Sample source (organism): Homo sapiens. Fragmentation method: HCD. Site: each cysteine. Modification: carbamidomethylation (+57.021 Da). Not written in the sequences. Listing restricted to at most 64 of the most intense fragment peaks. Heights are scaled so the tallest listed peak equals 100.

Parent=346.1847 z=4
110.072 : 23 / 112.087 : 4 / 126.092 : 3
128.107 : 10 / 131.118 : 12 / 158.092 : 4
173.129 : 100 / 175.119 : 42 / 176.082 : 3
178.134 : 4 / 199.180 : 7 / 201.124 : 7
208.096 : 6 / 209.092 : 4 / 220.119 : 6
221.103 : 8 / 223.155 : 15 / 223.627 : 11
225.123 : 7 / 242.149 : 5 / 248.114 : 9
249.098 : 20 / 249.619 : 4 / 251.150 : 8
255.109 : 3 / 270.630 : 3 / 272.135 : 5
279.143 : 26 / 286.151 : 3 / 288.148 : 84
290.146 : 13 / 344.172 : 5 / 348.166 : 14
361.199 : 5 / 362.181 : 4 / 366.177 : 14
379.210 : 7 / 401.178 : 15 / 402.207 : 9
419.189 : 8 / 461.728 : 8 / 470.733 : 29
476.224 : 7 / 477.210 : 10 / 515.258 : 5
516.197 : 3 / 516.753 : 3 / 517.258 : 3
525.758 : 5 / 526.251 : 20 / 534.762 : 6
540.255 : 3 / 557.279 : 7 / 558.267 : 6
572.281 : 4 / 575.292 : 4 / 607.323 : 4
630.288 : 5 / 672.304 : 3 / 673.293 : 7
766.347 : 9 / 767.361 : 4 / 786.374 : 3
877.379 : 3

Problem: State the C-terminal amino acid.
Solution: Arginine, written R.

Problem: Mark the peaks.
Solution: 175.119 = y1 | 290.146 = y2 | 223.627 = y3^2 | 575.292 = y4 | 288.148 = y4^2 | 402.207 = y6^2 | 470.733 = y7^2 | 534.762 = y8^2 | 201.124 = b2 | 158.092 = y1-17 | 272.135 = y2-18 | 557.279 = y4-18 | 558.267 = y4-17 | 279.143 = y4-18^2 | 672.304 = y5-18 | 673.293 = y5-17 | 786.374 = y6-17 | 461.728 = y7-18^2 | 525.758 = y8-18^2 | 526.251 = y8-17^2 | 173.129 = a2 | 223.155 = internal HI-28 | 242.149 = internal LQ | 251.150 = internal HI | 286.151 = internal ER | 366.177 = internal HID | 379.210 = internal LQH | 401.178 = internal DER | 110.072 = imm. H | 112.087 = imm. R-17

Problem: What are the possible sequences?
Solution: SLLQHIDERDR, 99%

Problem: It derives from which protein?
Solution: Growth/differentiation factor 9 (GDF9, O60383), residues 48 to 58.

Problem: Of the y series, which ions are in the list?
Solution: y1, y2, y3, y4, y6, y7 and y8.